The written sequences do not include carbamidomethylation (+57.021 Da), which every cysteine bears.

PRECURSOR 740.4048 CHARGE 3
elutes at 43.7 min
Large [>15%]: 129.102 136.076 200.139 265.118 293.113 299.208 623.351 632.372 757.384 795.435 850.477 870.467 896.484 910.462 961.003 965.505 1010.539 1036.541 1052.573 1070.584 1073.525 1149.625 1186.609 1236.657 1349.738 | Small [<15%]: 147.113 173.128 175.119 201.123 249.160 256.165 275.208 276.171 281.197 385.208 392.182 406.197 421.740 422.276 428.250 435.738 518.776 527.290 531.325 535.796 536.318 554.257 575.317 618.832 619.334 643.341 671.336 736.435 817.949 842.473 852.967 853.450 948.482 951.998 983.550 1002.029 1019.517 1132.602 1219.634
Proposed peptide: AKVESAGNLLSIADNLSNFKK
Estimated confidence: about even, 50%
Lower-ranked matches: AKVESAGNLLSLADNLSNFKK (about even, 50%)
I/L variants: identical fragment masses.
Identified fragments for the leading candidate: 147.113 y1+, 275.208 y2+, 422.276 y3+, 536.318 y4+, 623.351 y5+, 736.435 y6+, 850.477 y7+, 965.505 y8+, 1036.541 y9+, 518.776 y9++, 1149.625 y10+, 575.317 y10++, 1236.657 y11+, 618.832 y11++, 1349.738 y12+, 852.967 y16++, 896.484 y17++, 961.003 y18++, 1010.539 y19++, 200.139 b2+, 299.208 b3+, 428.250 b4+, 643.341 b7+, 757.384 b8+, 870.467 b9+, 435.738 b9++, 983.550 b10+, 1070.584 b11+, 535.796 b11++, 129.102 y1-H2O+, 948.482 y8-NH3+, 1019.517 y9-NH3+, 1132.602 y10-NH3+, 1219.634 y11-NH3+, 951.998 y18-H2O++, 1002.029 y19-NH3++, 281.197 b3-H2O+, 1052.573 b11-H2O+, 842.473 a9+, 173.128 internal LS-CO, 201.123 internal LS, 276.171 internal FK, 619.334 y11++ 13C
Another precursor seems to contribute: YEIYDYTTAALR (2+), giving 175.119 y1+, 293.113 b2+, 406.197 b3+, 531.325 y5+, 632.372 y6+, 795.435 y7+, 910.462 y8+, 1073.525 y9+, 1186.609 y10+

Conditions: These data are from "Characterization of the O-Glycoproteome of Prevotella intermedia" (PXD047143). Taxon: Prevotella intermedia ATCC 25611 = DSM 20706. Sample conditions: strain: ATCC 25611. The sample was digested using trypsin. The instrument used was Orbitrap Fusion Lumos.